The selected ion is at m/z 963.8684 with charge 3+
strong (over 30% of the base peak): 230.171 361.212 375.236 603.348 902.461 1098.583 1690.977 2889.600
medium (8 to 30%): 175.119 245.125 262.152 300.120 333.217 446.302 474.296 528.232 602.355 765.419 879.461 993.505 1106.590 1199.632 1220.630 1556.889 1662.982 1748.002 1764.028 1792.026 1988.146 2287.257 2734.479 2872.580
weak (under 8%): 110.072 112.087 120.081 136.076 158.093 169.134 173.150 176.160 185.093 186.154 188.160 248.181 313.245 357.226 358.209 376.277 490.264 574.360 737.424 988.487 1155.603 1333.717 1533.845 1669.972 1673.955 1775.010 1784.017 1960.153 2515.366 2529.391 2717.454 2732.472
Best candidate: [TMT6plex]-MIQYNNLNLK[TMT6plex]TPVPSDIDISR (prob. 99%)
Precursor mass error: -0.1 ppm; Bond coverage: 17 of 20; Organism: Homo sapiens; Observed mass: 2888.583 Da; Order not shown by the fragments: P12-V13, P14-D16
Fragment ions:
R-NH3 immonium 112.087
Y immonium 136.076
y1-NH3+ 158.093
y1+ 175.119
internal PS 185.093
whole tag 230.171
y2-NH3+ 245.125
y2+ 262.152
internal PSD 300.120
a1+ 333.217
y3-H2O+ 357.226
y3-NH3+ 358.209
b1+ 361.212
y3+ 375.236
a2+ 446.302
b2+ 474.296
y4+ 490.264
internal PSDID 528.232
a3+ 574.360
b3+ 602.355
y5+ 603.348
a4+ 737.424
b4+ 765.419
b5+ 879.461
y8+ 902.461
b6+ 993.505
y10+ 1098.583
b7+ 1106.590
y11+ 1199.632
b8+ 1220.630
b9+ 1333.717
y12+ 1556.889
a10+ 1662.982
y13+ 1669.972
b10-NH3+ 1673.955
b10+ 1690.977
a11+ 1764.028
b11-NH3+ 1775.010
y14+ 1784.017
b11+ 1792.026
a13+ 1960.153
b13+ 1988.146
b16+ 2287.257
b18+ 2515.366
y20+ 2529.391
p+ 2889.600

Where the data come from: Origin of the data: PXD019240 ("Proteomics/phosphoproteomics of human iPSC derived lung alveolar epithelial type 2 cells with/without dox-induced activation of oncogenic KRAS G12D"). Species sampled: Homo sapiens. Sample details: strain: iPSC line with NKX2-1 GFP and SFTPC tdTomato reporters; material: iPSC-derived alveolar epithelial type 2 cells; genotype: doxycycline-inducible KRAS G12D in AAVS1; extract: whole proteome; tmt mix: doxycycline vs vehicle. The enzyme used for digestion was trypsin. The experiment used Q Exactive HF-X as its mass spectrometer. These are deconvoluted peaks, so an ion of higher charge, the precursor included, can appear at its 1+ m/z.